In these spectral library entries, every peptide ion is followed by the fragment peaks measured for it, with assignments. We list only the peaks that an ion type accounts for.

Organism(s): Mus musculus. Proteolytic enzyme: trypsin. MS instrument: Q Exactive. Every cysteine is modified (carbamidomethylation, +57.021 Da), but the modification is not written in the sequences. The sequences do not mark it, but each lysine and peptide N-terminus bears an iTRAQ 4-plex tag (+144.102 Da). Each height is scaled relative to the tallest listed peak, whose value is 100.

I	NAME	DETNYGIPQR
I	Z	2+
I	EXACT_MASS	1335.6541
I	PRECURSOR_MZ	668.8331
m/e,rel. int. [%],assignment
136.076,36,imm. Y
145.109,44,intact tag
158.092,12,y1-NH3
175.119,68,y1
198.124,9,int(PQ-CO)
226.119,43,int(PQ)
260.136,66,b1
278.114,7,int(NY)
286.151,18,y2-NH3
361.184,19,a2
382.220,7,y3-H2O
383.203,100,y3-NH3
389.179,32,b2
400.230,75,y3
462.233,7,a3
472.216,18,b3-H2O
490.227,17,b3
513.315,10,y4
570.331,35,y5
576.277,9,a4
586.259,10,b4-H2O
604.269,49,b4
733.399,33,y6
739.339,13,a5
767.335,16,b5
807.329,8,b6-NH3
824.354,49,b6
830.416,8,y7-NH3
847.442,33,y7
948.491,40,y8
1059.519,8,y9-H2O
1077.532,42,y9
Assignment confidence: very high, 99%